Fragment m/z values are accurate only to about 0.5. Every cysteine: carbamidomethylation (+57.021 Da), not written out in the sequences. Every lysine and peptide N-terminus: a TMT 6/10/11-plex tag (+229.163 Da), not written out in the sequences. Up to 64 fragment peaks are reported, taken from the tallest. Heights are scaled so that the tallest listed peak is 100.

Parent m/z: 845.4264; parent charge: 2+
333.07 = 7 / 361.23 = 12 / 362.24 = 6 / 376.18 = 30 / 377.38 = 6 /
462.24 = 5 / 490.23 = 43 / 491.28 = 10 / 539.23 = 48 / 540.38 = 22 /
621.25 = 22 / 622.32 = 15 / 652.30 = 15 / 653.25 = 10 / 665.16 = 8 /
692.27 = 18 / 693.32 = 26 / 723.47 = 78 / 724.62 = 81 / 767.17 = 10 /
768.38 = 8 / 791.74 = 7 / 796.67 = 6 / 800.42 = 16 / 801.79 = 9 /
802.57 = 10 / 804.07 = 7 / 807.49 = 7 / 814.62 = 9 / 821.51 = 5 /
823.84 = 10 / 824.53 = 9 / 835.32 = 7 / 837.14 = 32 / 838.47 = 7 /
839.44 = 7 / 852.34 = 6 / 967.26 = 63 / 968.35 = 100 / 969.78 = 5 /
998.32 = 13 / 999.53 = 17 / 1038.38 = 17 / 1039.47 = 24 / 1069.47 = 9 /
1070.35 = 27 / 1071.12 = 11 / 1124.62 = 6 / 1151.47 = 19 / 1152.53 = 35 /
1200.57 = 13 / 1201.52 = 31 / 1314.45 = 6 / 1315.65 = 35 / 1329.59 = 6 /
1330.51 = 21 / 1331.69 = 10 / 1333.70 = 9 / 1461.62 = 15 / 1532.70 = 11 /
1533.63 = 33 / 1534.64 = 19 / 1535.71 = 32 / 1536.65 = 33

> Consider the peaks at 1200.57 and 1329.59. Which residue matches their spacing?
With a residue mass of 129.04, glutamate (E) matches the gap of 129.02.

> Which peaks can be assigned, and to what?
333.07 -> a1, 361.23 -> b1, 376.18 -> y1, 462.24 -> a2, 490.23 -> b2, 491.28 -> b2 iso1, 539.23 -> y2, 540.38 -> y2 iso1, 621.25 -> b3, 652.30 -> y3, 692.27 -> b4, 723.47 -> y4, 821.51 -> y5-NH3, 835.32 -> b5-NH3, 838.47 -> y5, 852.34 -> b5, 967.26 -> b6, 1038.38 -> b7, 1069.47 -> y7, 1151.47 -> b8, 1200.57 -> y8, 1314.45 -> b9, 1329.59 -> y9

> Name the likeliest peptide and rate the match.
MEMACDALYK
Assignment confidence: very high, 99%

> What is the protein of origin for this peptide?
Pyruvate dehydrogenase E1 component subunit alpha, mitochondrial (PDA1, P16387), residues 94 to 103.

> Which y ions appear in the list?
y1, y2, y3, y4, y5, y7, y8 and y9.

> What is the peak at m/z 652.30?
m/z 652.30 = y3; the last 3 residues (LYK), charge 1+.